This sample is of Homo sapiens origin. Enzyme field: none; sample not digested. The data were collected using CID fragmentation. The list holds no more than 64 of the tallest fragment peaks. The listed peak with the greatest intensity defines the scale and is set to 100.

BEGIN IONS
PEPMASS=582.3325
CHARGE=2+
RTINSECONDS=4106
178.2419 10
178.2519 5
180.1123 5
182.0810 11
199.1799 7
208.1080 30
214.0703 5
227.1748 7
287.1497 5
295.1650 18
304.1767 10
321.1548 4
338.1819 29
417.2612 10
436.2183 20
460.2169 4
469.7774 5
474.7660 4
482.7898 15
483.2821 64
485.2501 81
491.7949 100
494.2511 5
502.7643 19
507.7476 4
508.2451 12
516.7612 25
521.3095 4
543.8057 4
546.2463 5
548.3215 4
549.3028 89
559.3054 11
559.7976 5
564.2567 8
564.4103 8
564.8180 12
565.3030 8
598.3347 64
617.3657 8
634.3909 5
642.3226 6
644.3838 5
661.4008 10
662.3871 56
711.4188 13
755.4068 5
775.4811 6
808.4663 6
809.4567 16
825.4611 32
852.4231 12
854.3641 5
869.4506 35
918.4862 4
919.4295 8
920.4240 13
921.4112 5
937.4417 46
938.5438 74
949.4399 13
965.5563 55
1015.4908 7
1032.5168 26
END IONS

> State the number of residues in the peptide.
9 residues long.

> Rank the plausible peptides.
  QPINLIFRY (0.99)

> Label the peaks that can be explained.
y1 182.0810, int. LI-28 199.1799, b2-18 208.1080, int. LI 227.1748, int. FR 304.1767, y2-17 321.1548, y2 338.1819, int. IFR 417.2612, b4-17 436.2183, y7^2+ 469.7774, b8-18^2+ 482.7898, b8-17^2+ 483.2821, y3 485.2501, b8^2+ 491.7949, b5-18 548.3215, b5-17 549.3028, y4 598.3347, b6-18 661.4008, b6-17 662.3871, y5 711.4188, b7-18 808.4663, b7-17 809.4567, y6 825.4611, y7 938.5438, b8-17 965.5563

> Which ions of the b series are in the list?
b8.